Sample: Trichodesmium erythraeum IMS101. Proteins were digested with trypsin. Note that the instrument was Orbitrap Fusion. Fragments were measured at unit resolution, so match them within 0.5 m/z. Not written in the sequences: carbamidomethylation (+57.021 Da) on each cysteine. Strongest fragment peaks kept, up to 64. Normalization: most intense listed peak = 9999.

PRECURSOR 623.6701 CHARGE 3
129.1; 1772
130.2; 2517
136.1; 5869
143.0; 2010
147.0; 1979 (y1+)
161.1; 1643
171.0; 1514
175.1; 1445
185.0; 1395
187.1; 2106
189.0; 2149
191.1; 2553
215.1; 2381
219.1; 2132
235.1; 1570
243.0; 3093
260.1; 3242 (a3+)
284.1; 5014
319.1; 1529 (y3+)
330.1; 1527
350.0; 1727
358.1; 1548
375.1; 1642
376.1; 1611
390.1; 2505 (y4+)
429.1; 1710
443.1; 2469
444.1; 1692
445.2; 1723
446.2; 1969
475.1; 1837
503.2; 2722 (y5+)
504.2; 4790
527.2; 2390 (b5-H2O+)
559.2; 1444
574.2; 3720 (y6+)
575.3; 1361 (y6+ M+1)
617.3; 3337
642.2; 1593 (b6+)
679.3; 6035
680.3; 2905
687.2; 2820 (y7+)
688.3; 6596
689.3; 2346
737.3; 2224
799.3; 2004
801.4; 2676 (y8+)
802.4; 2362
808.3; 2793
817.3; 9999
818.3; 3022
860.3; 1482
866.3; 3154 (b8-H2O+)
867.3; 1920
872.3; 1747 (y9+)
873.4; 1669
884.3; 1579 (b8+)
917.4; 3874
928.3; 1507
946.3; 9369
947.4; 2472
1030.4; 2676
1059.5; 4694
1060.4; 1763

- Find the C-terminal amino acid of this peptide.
  The residue is lysine (K).

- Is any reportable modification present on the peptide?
  No modification to report.

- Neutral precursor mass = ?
  From (m/z − 1.00728) × 3 we get 1867.988 Da.

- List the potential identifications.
  ETGKEPLELANLALAGDK 99%

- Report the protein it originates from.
  ROK domain containing protein (Tery_2875, Q110M6), residues 197 to 214.

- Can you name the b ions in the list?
  b6 and b8.